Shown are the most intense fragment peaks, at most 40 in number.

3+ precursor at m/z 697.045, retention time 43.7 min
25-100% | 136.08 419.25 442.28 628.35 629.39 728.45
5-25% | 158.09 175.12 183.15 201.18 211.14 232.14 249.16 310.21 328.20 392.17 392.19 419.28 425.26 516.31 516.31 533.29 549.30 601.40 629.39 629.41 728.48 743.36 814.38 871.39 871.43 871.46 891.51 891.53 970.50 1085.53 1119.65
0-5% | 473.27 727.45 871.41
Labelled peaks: imm(Y) at 136.08 | y1-NH3 at 158.09 | y1 at 175.12 | y2 at 232.14 | internal PLV at 310.21 | y3-NH3 at 328.20 | b1 at 419.25 | y4-NH3 at 425.26 | y4 at 442.28 | internal PLVY at 473.27 | b2 at 516.31 | a3 at 601.40 | y6 at 628.35 | b3 at 629.39 | b4 at 728.45 | y7 at 743.36 | y9 at 871.43 | b5 at 891.53 | y10 at 970.50 | y11 at 1085.53 | b7 at 1119.65
Peptide: [iTRAQ8plex]-NPLVYLDVGADGEPLGR (0.99)
Modified residues: an iTRAQ 8-plex tag on the N-terminus; Molecular formula: C86[13C]7H149N24[15N]O29; Theoretical neutral mass: 2088.1158 Da; Bond coverage: 13 of 16; Protein: Peptidyl-prolyl cis-trans isomerase (PPIF, A0ABI7Z3F0); Taxon: Felis catus; Precursor neutral mass: 2088.113 Da

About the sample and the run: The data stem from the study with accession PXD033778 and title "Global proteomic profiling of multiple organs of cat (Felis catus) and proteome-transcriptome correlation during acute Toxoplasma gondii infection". The origin of the sample is Felis catus. Enzyme: trypsin. Measured on TripleTOF 5600.